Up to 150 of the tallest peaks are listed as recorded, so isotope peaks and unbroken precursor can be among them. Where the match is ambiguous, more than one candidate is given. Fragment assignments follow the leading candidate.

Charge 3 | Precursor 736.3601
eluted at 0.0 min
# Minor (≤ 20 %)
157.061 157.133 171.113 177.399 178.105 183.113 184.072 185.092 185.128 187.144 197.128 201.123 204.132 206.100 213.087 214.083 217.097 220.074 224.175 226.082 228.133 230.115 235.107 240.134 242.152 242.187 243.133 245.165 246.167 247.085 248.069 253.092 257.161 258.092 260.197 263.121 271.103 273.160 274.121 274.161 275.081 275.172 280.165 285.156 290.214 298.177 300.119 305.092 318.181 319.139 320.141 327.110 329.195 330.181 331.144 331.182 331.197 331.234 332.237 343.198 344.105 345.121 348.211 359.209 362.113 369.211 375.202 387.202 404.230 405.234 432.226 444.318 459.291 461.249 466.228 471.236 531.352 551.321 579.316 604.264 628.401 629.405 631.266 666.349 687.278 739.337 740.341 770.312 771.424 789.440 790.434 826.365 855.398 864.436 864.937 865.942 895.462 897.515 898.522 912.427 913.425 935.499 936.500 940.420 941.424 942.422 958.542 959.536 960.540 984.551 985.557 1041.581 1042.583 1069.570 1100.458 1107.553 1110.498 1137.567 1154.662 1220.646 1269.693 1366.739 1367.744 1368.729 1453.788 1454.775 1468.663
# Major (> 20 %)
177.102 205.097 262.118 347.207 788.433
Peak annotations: 157.13 [internal IA-CO]; 171.11 [internal GL]; 177.10 [a2]; 178.11 [a2 isotope]; 183.11 [internal SI-H2O]; 185.09 [internal SP]; 185.13 [internal IA]; 201.12 [internal SI]; 205.10 [b2]; 206.10 [b2 isotope]; 213.09 [internal PD]; 220.07 [internal C(+57.02)S-CO]; 228.13 [internal GLG]; 242.19 [y2-H2O]; 248.07 [internal C(+57.02)S]; 258.09 [internal C(+57.02)P]; 260.20 [y2]; 262.12 [b3]; 263.12 [b3 isotope]; 274.12 [internal IC(+57.02)]; 275.08 [internal GGC(+57.02)]; 280.17 [internal PSI-H2O]; 285.16 [internal GLGG]; 298.18 [internal PSI]; 300.12 [internal SPD]; 305.09 [internal GC(+57.02)S]; 318.18 [internal FGL]; 327.11 [internal C(+57.02)SP-H2O]; 331.14 [internal GIC(+57.02)]; 331.23 [y3]; 332.24 [y3 isotope]; 345.12 [internal C(+57.02)SP]; 347.21 [a4]; 348.21 [a4 isotope]; 362.11 [internal GGC(+57.02)S]; 369.21 [internal PSIA]; 375.20 [b4]; 404.23 [a5]; 405.23 [a5 isotope]; 432.23 [b5]; 444.32 [y4]; 471.24 [b6-H2O]; 531.35 [y5]; 628.40 [y6]; 629.41 [y6 isotope]; 631.27 [b7-H2O]; 788.43 [y7]; 789.44 [y7 isotope]; 958.54 [y9]
Peptide candidates: {"GFGLGGC(+57.02)SPDIM(+57.02)GIC(+57.02)PSIAIK": "35%", "GFGLGGC(+57.02)SPD(+57.02)IMGIC(+57.02)PSIAIK": "15%", "anything else": "50%"}
The peaks do not settle the modification site.

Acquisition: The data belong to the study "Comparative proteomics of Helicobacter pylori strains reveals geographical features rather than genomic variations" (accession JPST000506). Conditions of this sample: organism: Helicobacter pylori. Proteolysis: trypsin.